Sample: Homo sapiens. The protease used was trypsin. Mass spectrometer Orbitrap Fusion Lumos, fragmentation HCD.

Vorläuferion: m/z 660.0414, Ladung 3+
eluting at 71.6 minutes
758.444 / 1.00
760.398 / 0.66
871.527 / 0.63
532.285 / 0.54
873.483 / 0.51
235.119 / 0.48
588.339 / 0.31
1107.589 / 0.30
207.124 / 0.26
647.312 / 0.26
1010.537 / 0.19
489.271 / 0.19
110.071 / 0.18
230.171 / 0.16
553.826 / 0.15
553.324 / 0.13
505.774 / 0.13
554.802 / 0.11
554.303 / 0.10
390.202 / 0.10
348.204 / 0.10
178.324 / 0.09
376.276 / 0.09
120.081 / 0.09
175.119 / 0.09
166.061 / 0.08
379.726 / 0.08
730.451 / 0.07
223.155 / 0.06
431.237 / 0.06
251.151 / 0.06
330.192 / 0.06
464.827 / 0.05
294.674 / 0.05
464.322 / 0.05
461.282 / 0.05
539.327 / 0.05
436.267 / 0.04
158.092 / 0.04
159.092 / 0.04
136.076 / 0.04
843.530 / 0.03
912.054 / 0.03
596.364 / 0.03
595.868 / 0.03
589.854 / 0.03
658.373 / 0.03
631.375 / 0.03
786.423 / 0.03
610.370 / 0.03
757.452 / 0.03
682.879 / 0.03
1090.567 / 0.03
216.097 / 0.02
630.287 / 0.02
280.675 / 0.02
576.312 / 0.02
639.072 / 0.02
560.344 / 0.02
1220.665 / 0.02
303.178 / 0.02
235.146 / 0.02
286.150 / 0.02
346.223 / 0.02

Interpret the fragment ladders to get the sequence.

The precursor at m/z 660.0414 with charge 3+ has a neutral mass of 1977.102 Da.

y ions, from the C-terminus, starting at water plus a proton (19.018):
y1 175.119: +156.101 = R
y ion 303.178: +128.059 = tentatively Q, or A + G, order unknown
y ion 431.237: +128.059 = tentatively Q, or A + G, order unknown
y ion 532.285: +101.048 = T
y ion 647.312: +115.027 = D
y ion 760.398: +113.086 = L/I
y ion 873.483: +113.085 = L/I
y ion 1010.537: +137.054 = H
y ion 1107.589: +97.052 = P
y ion 1220.665: +113.076 = L/I
What remains between the final y ion and the whole peptide (MH+)? 757.44 = a gap (residues unknown)

b ions: N-terminus first, starting mass one proton (1.007):
b1 390.202: +389.195 = C(+57.02) with the terminal +229.16
b2 489.271: +99.069 = V
b3 588.339: +99.068 = V
b5 758.444: +170.105 = tentatively A + V, or G + L/I, order unknown
b6 871.527: +113.083 = L/I

Result: (+229.16)-C(+57.02)VV(170.105 Da)LPHLLDT(128.059 Da)(128.059 Da)R, incomplete where a mass is shown. Each L may be isoleucine.

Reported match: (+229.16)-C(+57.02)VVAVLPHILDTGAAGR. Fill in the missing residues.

170.105 Da is AV, whose residues add up to 170.106.
128.059 Da is GA, whose residues add up to 128.059.
128.059 Da is AG, whose residues add up to 128.059.
Whole peptide: calculated 1977.103 Da, measured 1977.102.

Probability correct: 99%
Fragment matches: immonium H 110.07 | y1-NH3 158.09 | y1 175.12 | PH-CO internal 207.12 | HI-CO internal 223.16 | cleaved tag 230.17 | PH internal 235.12 | HI internal 251.15 | y3-NH3 286.15 | y3 303.18 | LPH internal 348.20 | b1 390.20 | y5 431.24 | b2 489.27 | y10++ 505.77 | y6 532.29 | b8++ 553.32 | b8++ isotope 553.83 | y11++ 554.30 | y11++ isotope 554.80 | a3 560.34 | PHILD internal 576.31 | b3 588.34 | y7-NH3 630.29 | y7 647.31 | a5 730.45 | b5 758.44 | y8 760.40 | a6 843.53 | b6 871.53 | y9 873.48 | y10 1010.54 | y11-NH3 1090.57 | y11 1107.59 | y12 1220.67